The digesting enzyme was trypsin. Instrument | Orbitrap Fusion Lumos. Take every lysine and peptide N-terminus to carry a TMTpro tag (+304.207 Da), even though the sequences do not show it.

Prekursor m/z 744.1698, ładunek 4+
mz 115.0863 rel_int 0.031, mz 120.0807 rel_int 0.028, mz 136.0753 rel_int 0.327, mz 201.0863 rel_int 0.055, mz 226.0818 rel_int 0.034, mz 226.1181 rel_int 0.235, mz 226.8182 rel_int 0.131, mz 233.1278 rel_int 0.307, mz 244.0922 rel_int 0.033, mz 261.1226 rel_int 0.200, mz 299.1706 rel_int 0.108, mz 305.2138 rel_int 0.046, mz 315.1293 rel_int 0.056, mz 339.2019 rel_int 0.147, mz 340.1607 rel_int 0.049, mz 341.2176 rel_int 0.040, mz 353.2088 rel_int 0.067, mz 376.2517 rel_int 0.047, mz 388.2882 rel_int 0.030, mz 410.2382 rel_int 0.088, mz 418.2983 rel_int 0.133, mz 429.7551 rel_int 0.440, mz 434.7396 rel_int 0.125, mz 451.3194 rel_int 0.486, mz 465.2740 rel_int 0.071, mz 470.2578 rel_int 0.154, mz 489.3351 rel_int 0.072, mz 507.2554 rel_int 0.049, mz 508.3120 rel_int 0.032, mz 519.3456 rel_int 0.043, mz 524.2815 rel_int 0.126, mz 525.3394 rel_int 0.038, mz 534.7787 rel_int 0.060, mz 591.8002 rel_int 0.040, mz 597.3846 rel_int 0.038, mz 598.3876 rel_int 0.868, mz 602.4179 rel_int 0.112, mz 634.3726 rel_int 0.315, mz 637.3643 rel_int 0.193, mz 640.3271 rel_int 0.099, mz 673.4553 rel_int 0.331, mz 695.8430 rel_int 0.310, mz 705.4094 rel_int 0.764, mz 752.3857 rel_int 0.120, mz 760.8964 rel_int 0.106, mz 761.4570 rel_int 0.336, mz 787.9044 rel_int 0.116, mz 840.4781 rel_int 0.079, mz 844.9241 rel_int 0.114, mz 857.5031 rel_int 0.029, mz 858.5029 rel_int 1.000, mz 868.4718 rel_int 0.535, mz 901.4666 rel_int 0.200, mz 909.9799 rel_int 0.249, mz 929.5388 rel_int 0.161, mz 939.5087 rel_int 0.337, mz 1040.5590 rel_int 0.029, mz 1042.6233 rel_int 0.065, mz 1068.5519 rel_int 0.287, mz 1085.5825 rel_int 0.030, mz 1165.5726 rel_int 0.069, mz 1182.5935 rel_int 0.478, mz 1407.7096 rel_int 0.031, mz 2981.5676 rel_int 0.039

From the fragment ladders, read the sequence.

Neutral precursor mass: 2972.650 Da, from m/z 744.1698 at charge 4+.

Starting from water plus a proton (19.018), the y series reads from the C-terminus:
y1 451.3194: +432.3016 = K(+304.21)
y2 598.3876: +147.0682 = F
y3 761.4570: +163.0694 = Y
y4 858.5029: +97.0459 = P
y5 929.5388: +71.0359 = A
y6 1042.6233: +113.0845 = L/I
Whole peptide (MH+) minus the last y ion: 1931.03 = a stretch that the mass alone does not identify

The b-ion series, read from the N-terminus, with a start of 1.007 (one proton):
b1 418.2983: +417.2910 = L/I with the terminal +304.21
b2 519.3456: +101.0473 = T
b3 634.3726: +115.0270 = D
b4 705.4094: +71.0368 = A
b5 868.4718: +163.0624 = Y
b6 939.5087: +71.0369 = A
b7 1068.5519: +129.0432 = E
b8 1182.5935: +114.0416 = N
b10 1407.7096: +225.1161 = a gap (could be P + Q, in either order)

b 1407.7096 plus y 1042.6233 differs from the neutral mass plus two protons by 524.33 = a stretch that the mass alone does not identify

Sequence with mass gaps: LTDAYAEN<225.1161><524.33>LAPYFK. L is written for L/I.

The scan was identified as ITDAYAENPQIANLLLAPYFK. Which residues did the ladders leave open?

The gap of 225.1161 is PQ, calculated 225.111.
The gap of 524.33 is IANLL, calculated 524.332.
Total: 2972.651 Da calculated, 2972.650 Da from the precursor.

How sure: 0.99
Fragment matches:
- y4, 858.5029
- y2, 598.3876
- b4, 705.4094
- b5, 868.4718
- y1, 451.3194
- b8, 1182.5935
- y4^2+, 429.7551
- b6, 939.5087
- y3, 761.4570
- Imm-Y, 136.0753
- b3, 634.3726
- PY-CO internal, 233.1278
- b7, 1068.5519
- PQ internal, 226.1181
- PY internal, 261.1226
- PQIANL internal, 637.3643
- y5, 929.5388
- PQI internal, 339.2019
- b1, 418.2983
- PQIAN internal, 524.2815
- IAN internal, 299.1706
- PQIA internal, 410.2382
- a5, 840.4781
- y5^2+, 465.2740
- b8-NH3, 1165.5726
- y6, 1042.6233
- AEN internal, 315.1293
- AE internal, 201.0863
- NPQ internal, 340.1607
- cleaved tag, 305.2138
- b2, 519.3456
- NLL internal, 341.2176
- EN-H2O internal, 226.0818
- EN internal, 244.0922
- b10, 1407.7096
- a7, 1040.5590
- Imm-F, 120.0807